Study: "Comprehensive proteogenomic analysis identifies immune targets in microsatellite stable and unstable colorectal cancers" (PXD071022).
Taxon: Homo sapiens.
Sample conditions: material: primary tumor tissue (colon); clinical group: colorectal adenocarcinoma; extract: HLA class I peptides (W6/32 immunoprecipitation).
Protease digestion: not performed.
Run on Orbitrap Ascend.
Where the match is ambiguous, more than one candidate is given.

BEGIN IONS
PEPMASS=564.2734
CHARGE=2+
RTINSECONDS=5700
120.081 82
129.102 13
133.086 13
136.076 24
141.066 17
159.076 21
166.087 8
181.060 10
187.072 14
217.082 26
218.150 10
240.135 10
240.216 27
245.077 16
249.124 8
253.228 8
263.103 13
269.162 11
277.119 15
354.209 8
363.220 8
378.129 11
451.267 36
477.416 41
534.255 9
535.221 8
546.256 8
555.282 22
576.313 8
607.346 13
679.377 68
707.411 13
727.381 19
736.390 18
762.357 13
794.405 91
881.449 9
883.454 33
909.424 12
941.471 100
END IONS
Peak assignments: 451.267 = y3 | 679.377 = y5 | 794.405 = y6 | 941.471 = y7 | 187.072 = b2 | 159.076 = a2 | 249.124 = internal EF-CO | 263.103 = internal FD | 277.119 = internal EF | 378.129 = internal FDD | 120.081 = imm F | 136.076 = imm Y
Rank 1: GEFDDLYRI
Conf.: confident
Formula: C51H74N12O17 | Precursor mass error: +2.4 ppm | Intensity explained: 54% | Protein's organism: Homo sapiens